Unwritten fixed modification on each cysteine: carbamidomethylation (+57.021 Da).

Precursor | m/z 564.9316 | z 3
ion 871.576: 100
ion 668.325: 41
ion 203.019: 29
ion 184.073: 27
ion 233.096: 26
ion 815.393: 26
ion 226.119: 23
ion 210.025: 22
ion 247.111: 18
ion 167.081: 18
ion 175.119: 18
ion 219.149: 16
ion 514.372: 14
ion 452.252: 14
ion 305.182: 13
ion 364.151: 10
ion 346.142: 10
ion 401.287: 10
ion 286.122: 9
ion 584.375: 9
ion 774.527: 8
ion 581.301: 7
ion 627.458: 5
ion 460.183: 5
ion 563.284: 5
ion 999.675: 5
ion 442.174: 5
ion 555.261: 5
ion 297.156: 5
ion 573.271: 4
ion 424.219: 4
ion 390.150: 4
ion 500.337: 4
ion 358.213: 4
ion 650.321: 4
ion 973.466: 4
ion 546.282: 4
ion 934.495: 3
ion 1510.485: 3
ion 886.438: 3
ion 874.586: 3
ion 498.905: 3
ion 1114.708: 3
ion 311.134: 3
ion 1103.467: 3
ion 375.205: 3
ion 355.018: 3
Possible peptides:
- MTASSIESAFSEFASK | 99%
Monoisotopic mass: 1691.7713 Da | Precursor error: +1.0 ppm | Explained intensity: 32% | Backbone bonds with an ion: 8 of 15 | Observed mass: 1691.773 Da
Explained peaks:
y3 305.182
y4 452.252
y5 581.301
y6 668.325
y7 815.393
y8 886.438
y9 973.466
b2 233.096
y5-H2O 563.284
y6-H2O 650.321
b3-H2O 286.122
b5-H2O 460.183
b6-H2O 573.271
internal-FSE-H2O 346.142
internal-FSE 364.151

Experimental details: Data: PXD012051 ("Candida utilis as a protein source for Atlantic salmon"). Source organism: Salmo salar. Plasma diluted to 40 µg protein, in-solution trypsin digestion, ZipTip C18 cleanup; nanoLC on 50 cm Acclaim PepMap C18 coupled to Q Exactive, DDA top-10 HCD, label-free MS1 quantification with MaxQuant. Sample conditions: material: blood plasma. Proteolysis: trypsin. Instrument for these spectra: Q Exactive.